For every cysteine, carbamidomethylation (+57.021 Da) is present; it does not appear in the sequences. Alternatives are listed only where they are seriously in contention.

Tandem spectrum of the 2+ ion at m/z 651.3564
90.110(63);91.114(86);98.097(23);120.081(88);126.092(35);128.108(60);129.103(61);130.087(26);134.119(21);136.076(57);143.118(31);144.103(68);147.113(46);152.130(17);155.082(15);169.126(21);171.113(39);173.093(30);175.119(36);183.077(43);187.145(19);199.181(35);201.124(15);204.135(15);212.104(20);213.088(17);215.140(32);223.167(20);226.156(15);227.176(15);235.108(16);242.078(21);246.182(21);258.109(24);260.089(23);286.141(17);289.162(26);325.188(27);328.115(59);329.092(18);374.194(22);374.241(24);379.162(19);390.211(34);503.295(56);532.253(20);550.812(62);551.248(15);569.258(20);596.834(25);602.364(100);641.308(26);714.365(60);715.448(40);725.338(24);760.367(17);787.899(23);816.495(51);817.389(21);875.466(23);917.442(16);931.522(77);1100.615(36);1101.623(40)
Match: EAGLDTIVLTGGR
Certainty: 99%
Lower-ranked matches: -
Chemical formula: C55H96N16O20
Bond coverage: 10 of 12
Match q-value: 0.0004
Peaks accounted for:
90.110(63) ?;91.114(86) ?;98.097(23) ?;120.081(88) ?;126.092(35) ?;128.108(60) ?;129.103(61) ?;130.087(26) ?;134.119(21) ?;136.076(57) ?;143.118(31) ?;144.103(68) ?;147.113(46) ?;152.130(17) ?;155.082(15) ?;169.126(21) ?;171.113(39) ?;173.093(30) a2;175.119(36) y1;183.077(43) b2-H2O;187.145(19) ?;199.181(35) ?;201.124(15) ?;204.135(15) ?;212.104(20) ?;213.088(17) ?;215.140(32) ?;223.167(20) ?;226.156(15) ?;227.176(15) ?;235.108(16) ?;242.078(21) ?;246.182(21) ?;258.109(24) b3;260.089(23) ?;286.141(17) int(GLD);289.162(26) y3;325.188(27) ?;328.115(59) ?;329.092(18) ?;374.194(22) ?;374.241(24) ?;379.162(19) ?;390.211(34) y4;503.295(56) y5;532.253(20) ?;550.812(62) ?;551.248(15) ?;569.258(20) b6-H2O;596.834(25) ?;602.364(100) y6;641.308(26) ?;714.365(60) ?;715.448(40) y7;725.338(24) ?;760.367(17) ?;787.899(23) ?;816.495(51) y8;817.389(21) ?;875.466(23) ?;917.442(16) ?;931.522(77) y9;1100.615(36) ?;1101.623(40) y11

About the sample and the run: Recorded for this sample: organism: mouse cecal microbiota; treatment: 100% U-13C glucose labelling; medium: deoxygenated M9 medium with 0.3 g/L sodium thioglycolate; setting: anaerobic incubation. The digestion used trypsin. The spectra come from Orbitrap Fusion Lumos, and fragmentation was by HCD.